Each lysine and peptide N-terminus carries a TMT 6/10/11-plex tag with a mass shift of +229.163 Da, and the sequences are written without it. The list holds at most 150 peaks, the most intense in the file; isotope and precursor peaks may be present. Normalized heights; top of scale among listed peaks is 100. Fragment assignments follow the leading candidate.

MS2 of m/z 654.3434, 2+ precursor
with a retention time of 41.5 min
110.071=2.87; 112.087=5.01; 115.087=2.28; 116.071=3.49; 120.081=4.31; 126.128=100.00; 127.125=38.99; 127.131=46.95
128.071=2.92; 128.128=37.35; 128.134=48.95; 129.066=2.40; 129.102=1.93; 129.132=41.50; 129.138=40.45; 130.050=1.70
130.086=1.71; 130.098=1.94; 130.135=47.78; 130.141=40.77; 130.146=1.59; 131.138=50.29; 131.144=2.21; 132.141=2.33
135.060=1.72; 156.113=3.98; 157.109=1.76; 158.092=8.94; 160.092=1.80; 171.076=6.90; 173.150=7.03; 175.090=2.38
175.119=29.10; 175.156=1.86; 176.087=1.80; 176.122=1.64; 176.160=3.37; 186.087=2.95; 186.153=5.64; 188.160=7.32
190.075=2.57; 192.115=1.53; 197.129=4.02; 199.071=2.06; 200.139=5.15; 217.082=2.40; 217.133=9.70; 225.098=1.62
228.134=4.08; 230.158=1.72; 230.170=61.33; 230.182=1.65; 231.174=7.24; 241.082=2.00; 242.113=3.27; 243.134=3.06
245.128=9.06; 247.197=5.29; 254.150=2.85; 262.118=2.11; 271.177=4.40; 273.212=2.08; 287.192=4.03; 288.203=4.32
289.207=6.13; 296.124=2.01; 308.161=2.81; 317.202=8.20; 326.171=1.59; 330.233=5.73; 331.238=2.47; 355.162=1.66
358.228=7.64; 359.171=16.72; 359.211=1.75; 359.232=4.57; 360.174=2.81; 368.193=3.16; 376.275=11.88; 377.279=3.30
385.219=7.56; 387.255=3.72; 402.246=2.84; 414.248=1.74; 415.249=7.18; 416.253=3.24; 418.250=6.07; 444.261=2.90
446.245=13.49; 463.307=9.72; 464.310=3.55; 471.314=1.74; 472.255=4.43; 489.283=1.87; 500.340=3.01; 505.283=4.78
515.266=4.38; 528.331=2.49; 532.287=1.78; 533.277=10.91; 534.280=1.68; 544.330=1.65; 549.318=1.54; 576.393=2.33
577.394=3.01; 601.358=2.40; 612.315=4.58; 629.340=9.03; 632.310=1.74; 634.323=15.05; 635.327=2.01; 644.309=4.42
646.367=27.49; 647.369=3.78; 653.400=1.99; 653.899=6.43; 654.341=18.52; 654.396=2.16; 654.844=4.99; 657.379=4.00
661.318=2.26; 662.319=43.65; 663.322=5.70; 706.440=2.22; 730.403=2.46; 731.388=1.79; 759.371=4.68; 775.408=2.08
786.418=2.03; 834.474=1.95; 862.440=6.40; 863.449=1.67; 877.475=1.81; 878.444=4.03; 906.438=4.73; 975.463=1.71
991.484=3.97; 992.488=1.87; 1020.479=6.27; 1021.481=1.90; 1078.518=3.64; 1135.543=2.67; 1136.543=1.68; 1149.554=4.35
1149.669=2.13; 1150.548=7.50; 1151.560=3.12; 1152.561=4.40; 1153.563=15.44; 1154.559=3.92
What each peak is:
175.119: y_1
288.203: y_2
402.246: y_3
549.318: y_4
646.367: y_5
775.408: y_6
862.440: y_7
991.484: y_8
317.202: b_1
446.245: b_2
533.277: b_3
662.319: b_4
759.371: b_5
906.438: b_6
1020.479: b_7
157.109: y_1-H2O
158.092: y_1-NH3
271.177: y_2-NH3
385.219: y_3-NH3
532.287: y_4-NH3
629.340: y_5-NH3
515.266: b_3-H2O
644.309: b_4-H2O
289.207: a_1
418.250: a_2
505.283: a_3
634.323: a_4
878.444: a_6
992.488: a_7
654.341: p++
359.171: int(PFN)
472.255: int(PFNL)
112.087: Imm-R-NH3
120.081: Imm-F
230.170: intact tag
126.128: tag reporter
127.125: tag reporter
127.131: tag reporter
128.128: tag reporter
128.134: tag reporter
129.132: tag reporter
129.138: tag reporter
130.135: tag reporter
130.141: tag reporter
130.146: tag reporter
131.138: tag reporter
131.144: tag reporter
132.141: tag reporter 13C
176.122: y_1 13C
231.174: intact tag 13C
360.174: int(PFN) 13C
534.280: b_3 13C
635.327: a_4 13C
647.369: y_5 13C
654.844: p++ 13C
663.322: b_4 13C
863.449: y_7 13C
1021.481: b_7 13C
Assignment: SESEPFNLR
Confidence: almost certain, 99%
PTMs: only the fixed ones
Formula: C54[13C]4H91N14[15N]O19
Explained intensity: 73%
Bonds covered: 8 of 8
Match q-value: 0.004
Precursor neutral mass: 1306.672 Da
Cleavage: one end was not made by the enzyme

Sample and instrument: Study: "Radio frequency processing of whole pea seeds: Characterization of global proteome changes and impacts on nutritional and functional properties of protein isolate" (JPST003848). Sampled organism(s): Lathyrus oleraceus subsp. oleraceus. Sample details: material: seed protein isolate. Proteins were proteolysed with trypsin. Spectra were recorded on Q Exactive using HCD fragmentation.